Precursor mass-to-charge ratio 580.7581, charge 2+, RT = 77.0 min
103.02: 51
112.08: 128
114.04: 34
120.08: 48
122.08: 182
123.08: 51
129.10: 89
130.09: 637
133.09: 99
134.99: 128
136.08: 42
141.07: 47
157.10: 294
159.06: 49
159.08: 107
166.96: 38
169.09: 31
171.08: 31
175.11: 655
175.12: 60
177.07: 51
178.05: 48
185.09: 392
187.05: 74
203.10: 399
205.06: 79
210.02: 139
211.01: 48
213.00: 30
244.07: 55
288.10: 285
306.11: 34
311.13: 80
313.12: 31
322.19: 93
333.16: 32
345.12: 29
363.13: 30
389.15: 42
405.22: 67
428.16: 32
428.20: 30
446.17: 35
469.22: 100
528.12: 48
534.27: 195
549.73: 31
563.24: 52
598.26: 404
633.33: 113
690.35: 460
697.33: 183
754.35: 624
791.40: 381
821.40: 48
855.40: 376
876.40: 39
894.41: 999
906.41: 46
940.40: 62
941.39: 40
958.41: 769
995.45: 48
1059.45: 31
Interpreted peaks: 175.12 -> y1, 322.19 -> y2, 469.22 -> y3, 598.26 -> y4, 697.33 -> y5, 754.35 -> y6, 855.40 -> y7, 428.20 -> y7²⁺, 958.41 -> y8, 1059.45 -> y9, 203.10 -> b2, 306.11 -> b3, 563.24 -> b6, 405.22 -> y3-CH4SO, 534.27 -> y4-CH4SO, 633.33 -> y5-CH4SO, 690.35 -> y6-CH4SO, 791.40 -> y7-CH4SO, 894.41 -> y8-CH4SO, 940.40 -> y8-H2O, 941.39 -> y8-NH3, 995.45 -> y9-CH4SO, 185.09 -> b2-H2O, 288.10 -> b3-H2O, 389.15 -> b4-H2O, 446.17 -> b5-H2O, 175.11 -> a2, 129.10 -> int GV-CO, 141.07 -> int TG-H2O, 157.10 -> int GV, 159.08 -> int TG, 177.07 -> int TC-CO, 187.05 -> int TC-H2O, 205.06 -> int TC, 363.13 -> int TCTG, 120.08 -> immonium F
Peptide call: TTCTGVEM[+15.9949]FR (near certain)
Modified residues: oxidation on M8; Molecular formula: C47H77N13O17S2; Precursor error: +1.3 ppm; Intensity explained: 78%; Bonds covered: 9 of 9; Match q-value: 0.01; Measured neutral mass: 1159.502 Da; Residues whose order the peaks leave open: none

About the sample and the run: organism=Vibrio cholerae O1 biovar El Tor str. N16961. The sample: material: cell lysate immunoprecipitate; genotype: wild type with SPA-tagged vcdP over-expression plasmid; treatment: anti-FLAG pull-down; medium: LB; time: mid-log phase. Peptides were produced with trypsin as the protease. MS/MS on Q Exactive Plus, fragmentation by HCD.